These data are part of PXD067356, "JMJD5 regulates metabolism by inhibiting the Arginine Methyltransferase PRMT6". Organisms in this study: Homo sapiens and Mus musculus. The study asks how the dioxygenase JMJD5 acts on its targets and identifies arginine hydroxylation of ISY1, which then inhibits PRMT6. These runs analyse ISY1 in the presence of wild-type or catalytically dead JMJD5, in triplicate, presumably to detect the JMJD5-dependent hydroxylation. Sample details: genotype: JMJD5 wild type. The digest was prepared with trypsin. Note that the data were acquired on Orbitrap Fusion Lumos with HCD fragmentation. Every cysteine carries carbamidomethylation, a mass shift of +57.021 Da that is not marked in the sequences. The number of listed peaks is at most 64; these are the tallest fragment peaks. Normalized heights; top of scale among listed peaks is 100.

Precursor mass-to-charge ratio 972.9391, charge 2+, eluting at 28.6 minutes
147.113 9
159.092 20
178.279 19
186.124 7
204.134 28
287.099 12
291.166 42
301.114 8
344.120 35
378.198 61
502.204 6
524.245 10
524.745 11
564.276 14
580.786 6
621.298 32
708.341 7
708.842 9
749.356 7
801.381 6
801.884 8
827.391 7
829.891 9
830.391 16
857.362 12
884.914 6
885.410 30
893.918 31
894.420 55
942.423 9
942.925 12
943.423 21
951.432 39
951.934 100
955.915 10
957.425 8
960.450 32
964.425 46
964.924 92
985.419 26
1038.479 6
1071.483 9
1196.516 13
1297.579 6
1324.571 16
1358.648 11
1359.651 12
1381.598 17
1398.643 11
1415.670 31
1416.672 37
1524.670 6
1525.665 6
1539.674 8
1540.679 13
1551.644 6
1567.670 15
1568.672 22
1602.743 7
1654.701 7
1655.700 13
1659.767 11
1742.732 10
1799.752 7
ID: [Carbamyl]-DQGWGGGRQPNQGWSSGK
Posterior probability: 90%
Modifications: carbamylation on the N-terminus
Formula: C81H117N29O28
Calculated monoisotopic mass: 1943.8623 Da
Share of listed intensity explained: 74%
Backbone bonds with an ion: 14 of 17
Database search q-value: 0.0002
Source protein: Trinucleotide repeat-containing gene 6B protein (TNRC6B, Q9UPQ9)
Residues: 729-746
Organism: Homo sapiens
Precursor neutral mass: 1943.864 Da
Stretches of unproven order: G6-R8, P10-N11
Fragment matches:
147.113 9 y1+
159.092 20 Imm-W
178.279 19 n/a
186.124 7 y2-H2O+
204.134 28 y2+
287.099 12 b2+
291.166 42 y3+
301.114 8 n/a
344.120 35 b3+
378.198 61 y4+
502.204 6 n/a
524.245 10 n/a
524.745 11 n/a
564.276 14 y5+
580.786 6 n/a
621.298 32 y6+
708.341 7 y14++
708.842 9 y14++ isotope
749.356 7 y7+
801.381 6 y15++
801.884 8 y15++ isotope
827.391 7 n/a
829.891 9 y16++
830.391 16 y16++ isotope
857.362 12 b8+
884.914 6 y17-H2O++
885.410 30 y17-NH3++
893.918 31 y17++
894.420 55 y17++ isotope
942.423 9 n/a
942.925 12 n/a
943.423 21 y9-NH3+
951.432 39 n/a
951.934 100 n/a
955.915 10 n/a
957.425 8 a9+
960.450 32 y9+
964.425 46 p-NH3++
964.924 92 p-NH3++ isotope
985.419 26 b9+
1038.479 6 n/a
1071.483 9 y10-NH3+
1196.516 13 b11+
1297.579 6 n/a
1324.571 16 b12+
1358.648 11 y13+
1359.651 12 y13+ isotope
1381.598 17 b13+
1398.643 11 y14-NH3+
1415.670 31 y14+
1416.672 37 y14+ isotope
1524.670 6 n/a
1525.665 6 n/a
1539.674 8 a14+
1540.679 13 a14+ isotope
1551.644 6 n/a
1567.670 15 b14+
1568.672 22 b14+ isotope
1602.743 7 n/a
1654.701 7 b15+
1655.700 13 n/a
1659.767 11 n/a
1742.732 10 n/a
1799.752 7 n/a